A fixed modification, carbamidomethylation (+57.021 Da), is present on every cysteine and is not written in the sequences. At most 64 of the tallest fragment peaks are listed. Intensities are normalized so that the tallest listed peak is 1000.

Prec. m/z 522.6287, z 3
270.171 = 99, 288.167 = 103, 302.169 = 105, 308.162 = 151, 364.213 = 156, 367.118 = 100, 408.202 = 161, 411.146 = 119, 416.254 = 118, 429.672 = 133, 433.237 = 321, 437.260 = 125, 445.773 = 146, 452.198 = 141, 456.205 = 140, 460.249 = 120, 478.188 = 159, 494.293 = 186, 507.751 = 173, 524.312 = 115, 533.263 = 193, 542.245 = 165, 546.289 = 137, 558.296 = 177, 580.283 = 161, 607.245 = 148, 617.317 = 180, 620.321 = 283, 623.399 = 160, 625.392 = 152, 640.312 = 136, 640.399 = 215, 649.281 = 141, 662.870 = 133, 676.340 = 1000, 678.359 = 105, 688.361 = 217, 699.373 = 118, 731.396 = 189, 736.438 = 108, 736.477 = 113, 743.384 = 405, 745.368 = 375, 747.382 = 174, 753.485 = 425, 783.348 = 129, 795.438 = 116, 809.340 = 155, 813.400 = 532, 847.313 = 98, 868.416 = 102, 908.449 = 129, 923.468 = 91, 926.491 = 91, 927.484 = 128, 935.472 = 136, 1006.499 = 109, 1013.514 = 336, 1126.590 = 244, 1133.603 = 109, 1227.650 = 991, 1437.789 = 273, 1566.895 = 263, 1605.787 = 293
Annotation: y5 433.237; y7 +GW 676.340; y8 +H 813.400; y9 +L 926.491; y10 +S 1013.514; y11 +L 1126.590; y12 +T 1227.650; y14 +PL 1437.789; b6 640.399; b7 +L 753.485; b8^2+ +H 445.773; b8-NH3^2+ 437.260; int(TLS) 302.169; int(PLTLSL) 625.392
Shortlist:
  KPLTLSLHGWAGTGK (near certain, 99%)
Mods: none | Precursor error: -5.3 ppm | Intensity explained: 39% | Cleavages seen: 8 of 14 | Protein: Torsin-1B (Tor1b, Q9ER41) | Position in protein: 101-115 | Organism: Mus musculus

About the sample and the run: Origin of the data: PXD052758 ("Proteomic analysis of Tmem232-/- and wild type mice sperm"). The biological material was derived from Mus musculus. The digestion used trypsin. Instrument for these spectra: timsTOF Pro. The software merged each recognised isotope cluster into one peak at charge 1.